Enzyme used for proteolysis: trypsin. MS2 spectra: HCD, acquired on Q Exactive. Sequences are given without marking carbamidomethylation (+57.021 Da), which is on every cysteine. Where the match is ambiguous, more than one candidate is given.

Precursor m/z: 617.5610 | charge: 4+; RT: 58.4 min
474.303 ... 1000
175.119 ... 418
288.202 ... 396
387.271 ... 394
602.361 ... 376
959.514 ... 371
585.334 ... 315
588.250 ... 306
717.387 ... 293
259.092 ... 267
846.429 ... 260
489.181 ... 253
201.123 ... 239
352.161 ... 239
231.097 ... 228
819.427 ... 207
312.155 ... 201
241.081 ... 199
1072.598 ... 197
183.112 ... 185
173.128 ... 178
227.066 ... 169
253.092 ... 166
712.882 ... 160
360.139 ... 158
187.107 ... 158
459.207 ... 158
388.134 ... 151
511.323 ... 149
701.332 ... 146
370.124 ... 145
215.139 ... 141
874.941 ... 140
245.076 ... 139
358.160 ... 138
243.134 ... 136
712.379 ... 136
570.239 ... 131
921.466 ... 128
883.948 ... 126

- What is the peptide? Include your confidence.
  1) VTEEEIEDVVDHLLEDQSVIR, probability 99%

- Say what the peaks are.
  * 173.128 = a(2)
* 175.119 = y(1)
* 183.112 = b(2)-H2O
* 187.107 = int. SV
* 201.123 = b(2)
* 215.139 = int. EI-CO
* 227.066 = int. ED-H2O
* 231.097 = int. TE
* 241.081 = int. EE-H2O
* 243.134 = int. EI
* 245.076 = int. ED
* 253.092 = int. DH
* 259.092 = int. EE
* 288.202 = y(2)
* 312.155 = b(3)-H2O
* 352.161 = int. VDH
* 358.160 = int. IED
* 360.139 = int. TEE
* 370.124 = int. EEE-H2O
* 387.271 = y(3)
* 388.134 = int. EEE
* 459.207 = b(4)
* 474.303 = y(4)
* 489.181 = int. TEEE
* 570.239 = b(5)-H2O
* 585.334 = y(5)-NH3
* 588.250 = b(5)
* 602.361 = y(5)
* 701.332 = b(6)
* 712.379 = y(12) 2+
* 712.882 = y(12) 2+ isotope
* 717.387 = y(6)
* 819.427 = y(14) 2+
* 846.429 = y(7)
* 874.941 = y(15)-H2O 2+
* 883.948 = y(15) 2+
* 959.514 = y(8)
* 1072.598 = y(9)

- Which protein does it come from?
  Trigger factor (tig, B5Y8Q5, Coprothermobacter proteolyticus), residues 130 to 150.

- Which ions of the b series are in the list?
  b2, b4, b5 and b6.

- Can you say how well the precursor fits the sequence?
  Theory gives m/z 617.5604; the error is then +0.9 ppm.

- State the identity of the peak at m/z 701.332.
  The signal at m/z 701.332 corresponds to b(6), namely the first 6 residues (VTEEEI), charge 1+.